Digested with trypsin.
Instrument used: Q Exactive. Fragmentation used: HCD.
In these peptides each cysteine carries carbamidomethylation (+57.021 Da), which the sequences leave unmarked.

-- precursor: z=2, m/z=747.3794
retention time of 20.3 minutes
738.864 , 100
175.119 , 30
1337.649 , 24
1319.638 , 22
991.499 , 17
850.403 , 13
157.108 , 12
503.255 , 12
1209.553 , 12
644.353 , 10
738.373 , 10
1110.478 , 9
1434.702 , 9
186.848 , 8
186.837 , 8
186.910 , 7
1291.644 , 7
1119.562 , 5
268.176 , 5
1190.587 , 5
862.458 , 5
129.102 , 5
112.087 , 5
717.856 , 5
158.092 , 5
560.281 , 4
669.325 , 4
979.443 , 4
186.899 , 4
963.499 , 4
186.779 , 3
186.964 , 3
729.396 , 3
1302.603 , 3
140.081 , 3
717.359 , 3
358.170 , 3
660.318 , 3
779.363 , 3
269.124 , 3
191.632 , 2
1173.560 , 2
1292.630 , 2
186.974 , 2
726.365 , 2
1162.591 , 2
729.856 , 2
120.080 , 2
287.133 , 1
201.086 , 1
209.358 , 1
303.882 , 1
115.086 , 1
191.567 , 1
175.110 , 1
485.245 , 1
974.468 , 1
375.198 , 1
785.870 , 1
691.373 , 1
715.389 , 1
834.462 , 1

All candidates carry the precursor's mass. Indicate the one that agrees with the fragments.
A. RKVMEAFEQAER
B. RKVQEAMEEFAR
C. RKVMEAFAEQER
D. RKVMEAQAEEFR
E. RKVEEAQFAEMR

A; RKVMEAFEQAER. The matched b and y ions number 19 for A, 7 for B, 14 for C, 12 for D and 7 for E.

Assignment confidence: very strong, 99%
Fragment matches:
175.119  y1+ +R
375.198  y3+ +AE
503.255  y4+ +Q
779.363  y6+ +FE
850.403  y7+ +A
979.443  y8+ +E
1110.478  y9+ +M
1209.553  y10+ +V
1337.649  y11+ +K
669.325  y11++
644.353  b5+
715.389  b6+ +A
862.458  b7+ +F
991.499  b8+ +E
1119.562  b9+ +Q
560.281  b9++
1190.587  b10+ +A
1319.638  b11+ +E
660.318  b11++
157.108  y1-H2O+
158.092  y1-NH3+
287.133  y2-NH3+
358.170  y3-NH3+
485.245  y4-H2O+
268.176  b2-NH3+
974.468  b8-NH3+
1173.560  b10-NH3+
1302.603  b11-NH3+
834.462  a7+
963.499  a8+
1291.644  a11+
738.373  precursor-H2O++
738.864  precursor-NH3++
201.086  int. EA
112.087  R-NH3 immonium
120.080  F immonium